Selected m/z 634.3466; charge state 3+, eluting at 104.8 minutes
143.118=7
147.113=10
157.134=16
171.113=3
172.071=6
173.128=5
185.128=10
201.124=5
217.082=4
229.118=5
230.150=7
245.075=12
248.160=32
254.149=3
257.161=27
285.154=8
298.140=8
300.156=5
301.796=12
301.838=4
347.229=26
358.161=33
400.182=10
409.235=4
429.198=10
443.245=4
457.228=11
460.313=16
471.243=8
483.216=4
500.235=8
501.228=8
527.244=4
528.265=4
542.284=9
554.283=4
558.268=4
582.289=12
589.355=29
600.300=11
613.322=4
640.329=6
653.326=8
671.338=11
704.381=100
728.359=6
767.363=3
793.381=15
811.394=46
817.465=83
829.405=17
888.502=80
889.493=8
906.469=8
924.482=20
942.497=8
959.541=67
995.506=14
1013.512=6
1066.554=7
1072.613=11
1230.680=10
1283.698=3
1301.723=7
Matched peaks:
mz,ion
704.381,y6
817.465,y7
888.502,y8
959.541,y9
811.394,b10-H2O
358.161,int(LDE)
248.160,y2
589.355,y5
257.161,a4
347.229,y3
924.482,b11-H2O
829.405,b10
460.313,y4
157.134,int(LA-CO)
995.506,b12-H2O
245.075,int(DE)
582.289,b7-H2O
1072.613,y10
600.300,b7
457.228,int(DEIV)
671.338,b8
185.128,int(LA)
400.182,b5
147.113,y1
429.198,int(ALDE)
1230.680,y12
942.497,b11
653.326,b8-H2O
471.243,int(LDEI)
285.154,b4
501.228,b6
1066.554,b13-H2O
230.150,y2-H2O
1301.723,y13
143.118,int(GL-CO)
1013.512,b12
172.071,b3
728.359,b9
173.128,int(TV-CO)
229.118,int(LD)
300.156,int(ALD)
201.124,int(TV)
409.235,y7++
217.082,int(DT)
483.216,b6-H2O
1283.698,y13-H2O
171.113,int(GL)
Sequence: GGGLDTVAGTLAALDEIVTK (prob. 99%)
Mods: none
Chemical formula: C82H141N21O30
Calculated mass: 1900.0153 Da
Explained intensity: 89%
Cleavages seen: 17 of 19
Protein match: protein disulfide-isomerase (SMACR_02589, A0A8S8ZYZ5)
Species: Sordaria macrospora
Neutral mass: 1900.018 Da
Peptide ends: one end was not made by the enzyme
Order not shown by the fragments: none

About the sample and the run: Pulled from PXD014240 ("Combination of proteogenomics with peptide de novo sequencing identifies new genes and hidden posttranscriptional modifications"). In terms of species, the sample is from Sordaria macrospora. Experimental condition: strain: R19027 (wild type); genotype: wild type; genome: PRJNA391581; material: mycelium; time: 7 days; medium: BMM liquid medium; method: trypsin digestion, pH 8. Proteins were subjected to digestion with trypsin.